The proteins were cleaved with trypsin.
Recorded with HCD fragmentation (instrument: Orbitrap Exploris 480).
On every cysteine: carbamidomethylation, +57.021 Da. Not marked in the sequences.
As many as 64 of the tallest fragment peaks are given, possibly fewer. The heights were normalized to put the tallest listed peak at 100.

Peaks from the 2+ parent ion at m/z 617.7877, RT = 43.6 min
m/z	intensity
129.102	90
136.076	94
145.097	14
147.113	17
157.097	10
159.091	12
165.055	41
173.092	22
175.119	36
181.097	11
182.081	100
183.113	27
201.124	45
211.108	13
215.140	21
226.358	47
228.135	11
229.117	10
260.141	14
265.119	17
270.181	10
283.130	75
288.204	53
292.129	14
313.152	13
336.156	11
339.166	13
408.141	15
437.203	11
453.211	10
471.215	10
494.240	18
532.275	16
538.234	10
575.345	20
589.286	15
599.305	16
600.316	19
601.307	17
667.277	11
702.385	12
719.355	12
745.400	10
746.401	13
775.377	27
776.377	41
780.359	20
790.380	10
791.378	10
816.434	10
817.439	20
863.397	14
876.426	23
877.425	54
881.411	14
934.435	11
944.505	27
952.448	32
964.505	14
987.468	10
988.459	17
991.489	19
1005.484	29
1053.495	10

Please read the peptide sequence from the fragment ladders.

The precursor appears at m/z 617.7877 with charge 2+; its neutral mass is 1233.561 Da.

In the b series, reading runs from the N-terminus and begins at a proton (1.007):
b2 260.141: +259.134 = a gap (could be K + M, in either order)
b4 538.234: +278.093 = a gap (could be D + Y, or F + M, or M + M(+15.99), in either order)
b5 667.277: +129.043 = E
b6 780.359: +113.082 = L/I
b7 881.411: +101.052 = T
b8 952.448: +71.037 = A
b9 1053.495: +101.047 = T
From: last b ion; to: whole peptide (MH+ - H2O); difference: 163.06 = Y

Result: <gap 259.134><gap 278.093>ELTATY, incomplete where a mass is shown. L is written for L/I.

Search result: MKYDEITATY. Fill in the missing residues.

259.134 Da is MK, whose residues add up to 259.135.
278.093 Da is YD, whose residues add up to 278.090.
Whole peptide: calculated 1233.559 Da, measured 1233.561.

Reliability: confident
Fragment assignments: Y immonium at 136.076, y1+ at 182.081, b2+ at 260.141, y2-H2O+ at 265.119, y2+ at 283.130, y3-H2O+ at 336.156, internal YDE at 408.141, y4-H2O+ at 437.203, b4+ at 538.234, b5+ at 667.277, b6+ at 780.359, b7-H2O+ at 863.397, b7+ at 881.411, b8-H2O+ at 934.435, b8+ at 952.448, b9+ at 1053.495